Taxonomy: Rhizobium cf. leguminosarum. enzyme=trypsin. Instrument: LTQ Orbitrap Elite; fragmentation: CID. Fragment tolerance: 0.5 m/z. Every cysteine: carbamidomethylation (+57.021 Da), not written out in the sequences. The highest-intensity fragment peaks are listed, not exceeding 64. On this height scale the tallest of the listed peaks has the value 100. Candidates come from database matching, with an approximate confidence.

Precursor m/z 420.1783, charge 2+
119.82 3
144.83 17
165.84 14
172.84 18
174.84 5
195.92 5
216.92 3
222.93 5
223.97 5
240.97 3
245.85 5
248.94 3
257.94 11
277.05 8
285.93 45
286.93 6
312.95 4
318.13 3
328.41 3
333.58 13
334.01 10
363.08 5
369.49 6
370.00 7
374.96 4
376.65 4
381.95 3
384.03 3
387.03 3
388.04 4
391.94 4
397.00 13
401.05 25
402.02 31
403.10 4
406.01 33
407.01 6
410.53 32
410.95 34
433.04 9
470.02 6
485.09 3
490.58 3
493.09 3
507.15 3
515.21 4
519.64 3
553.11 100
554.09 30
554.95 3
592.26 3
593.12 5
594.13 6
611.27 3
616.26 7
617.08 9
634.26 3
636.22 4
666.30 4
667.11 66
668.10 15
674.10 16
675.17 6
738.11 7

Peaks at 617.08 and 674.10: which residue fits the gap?
Here the gap is 57.02, a match for glycine (G) with its residue mass of 57.02.

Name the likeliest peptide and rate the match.
TACHFGF
Assignment confidence: almost certain, 98%

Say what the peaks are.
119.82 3 ?
144.83 17 a2
165.84 14 y1
172.84 18 b2
174.84 5 ?
195.92 5 ?
216.92 3 ?
222.93 5 y2
223.97 5 ?
240.97 3 ?
245.85 5 ?
248.94 3 ?
257.94 11 ?
277.05 8 ?
285.93 45 ?
286.93 6 ?
312.95 4 ?
318.13 3 ?
328.41 3 ?
333.58 13 ?
334.01 10 y5++
363.08 5 ?
369.49 6 ?
370.00 7 y3
374.96 4 ?
376.65 4 ?
381.95 3 ?
384.03 3 ?
387.03 3 ?
388.04 4 ?
391.94 4 ?
397.00 13 ?
401.05 25 ?
402.02 31 ?
403.10 4 ?
406.01 33 ?
407.01 6 ?
410.53 32 ?
410.95 34 parent-H2O++
433.04 9 ?
470.02 6 b4
485.09 3 ?
490.58 3 ?
493.09 3 ?
507.15 3 y4
515.21 4 ?
519.64 3 ?
553.11 100 ?
554.09 30 ?
554.95 3 ?
592.26 3 ?
593.12 5 ?
594.13 6 ?
611.27 3 ?
616.26 7 ?
617.08 9 b5
634.26 3 ?
636.22 4 ?
666.30 4 ?
667.11 66 y5
668.10 15 y5 iso1
674.10 16 b6
675.17 6 b6 iso1
738.11 7 y6

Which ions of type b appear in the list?
b2, b4, b5 and b6.

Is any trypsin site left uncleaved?
No missed cleavages.